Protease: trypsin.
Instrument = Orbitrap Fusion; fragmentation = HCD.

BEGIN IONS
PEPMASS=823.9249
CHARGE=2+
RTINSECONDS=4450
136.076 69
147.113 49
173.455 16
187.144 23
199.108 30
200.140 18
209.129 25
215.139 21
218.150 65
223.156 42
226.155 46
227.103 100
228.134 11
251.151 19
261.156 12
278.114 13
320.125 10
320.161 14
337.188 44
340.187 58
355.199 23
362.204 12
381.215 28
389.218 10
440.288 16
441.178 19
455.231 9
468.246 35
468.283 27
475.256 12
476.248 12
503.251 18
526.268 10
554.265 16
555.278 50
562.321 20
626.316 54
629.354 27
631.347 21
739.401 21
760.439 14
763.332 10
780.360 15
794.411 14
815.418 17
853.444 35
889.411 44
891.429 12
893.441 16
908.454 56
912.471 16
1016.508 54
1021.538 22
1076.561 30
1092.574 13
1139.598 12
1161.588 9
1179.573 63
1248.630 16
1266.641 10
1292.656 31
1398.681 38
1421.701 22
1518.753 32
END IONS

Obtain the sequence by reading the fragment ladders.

Converting the precursor at m/z 823.9249 (2+) to neutral mass gives 1645.835 Da.

Stepping through the y ions from the C-terminus, beginning from water plus a proton (19.018):
y1 147.113: +128.095 = K
y2 218.150: +71.037 = A
y3 381.215: +163.065 = Y
y4 468.246: +87.031 = S
y5 555.278: +87.032 = S
y6 626.316: +71.038 = A
y7 739.401: +113.085 = L/I
y8 853.444: +114.043 = N
y9 1016.508: +163.064 = Y
y10 1179.573: +163.065 = Y
y11 1292.656: +113.083 = L/I
y12 1421.701: +129.045 = E
y13 1518.753: +97.052 = P
MH+ exceeds the last y ion by 128.09, corresponding to K

The b ions, taken from the N-terminus, build up from a proton (1.007):
b2 226.155: +225.148 = a gap that may be K + P (this step gives no order)
b3 355.199: +129.044 = E
b4 468.283: +113.084 = L/I
b5 631.347: +163.064 = Y
b6 794.411: +163.064 = Y
b7 908.454: +114.043 = N
b8 1021.538: +113.084 = L/I
b9 1092.574: +71.036 = A
b11 1266.641: +174.067 = perhaps S + S
(MH+ - H2O) less the final b ion: 362.19 = an unassigned stretch

Matched to KPEIYYNIASSYAK, 1645.835 Da calc. The mass differences alone cannot distinguish L from I.

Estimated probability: 0.99
Fragment annotation: y1 at 147.113 | y2 at 218.150 | y3 at 381.215 | y4 at 468.246 | y5 at 555.278 | y6 at 626.316 | y7 at 739.401 | y8 at 853.444 | y9 at 1016.508 | y10 at 1179.573 | y11 at 1292.656 | y12 at 1421.701 | y13 at 1518.753 | b2 at 226.155 | b3 at 355.199 | b4 at 468.283 | b5 at 631.347 | b6 at 794.411 | b7 at 908.454 | b8 at 1021.538 | b9 at 1092.574 | b11 at 1266.641 | y2-H2O at 200.140 | b2-NH3 at 209.129 | b3-H2O at 337.188 | b7-NH3 at 891.429 | b10-H2O at 1161.588 | b11-H2O at 1248.630 | a4 at 440.288 | precursor-NH3^2 at 815.418 | internal-PE-CO at 199.108 | internal-PE at 227.103 | internal-NI at 228.134 | internal-YN at 278.114 | internal-PEI at 340.187 | internal-YYN at 441.178 | internal-PEIY at 503.251 | internal-IYYN at 554.265 | internal-PEIYYN at 780.360 | immonium Y at 136.076
Probable second peptide in the scan: HISGDINPADLGFHR [z=2] - b2 at 251.151 | y5 at 629.354 | y8 at 912.471 | y10 at 1139.598 | y13 at 1398.681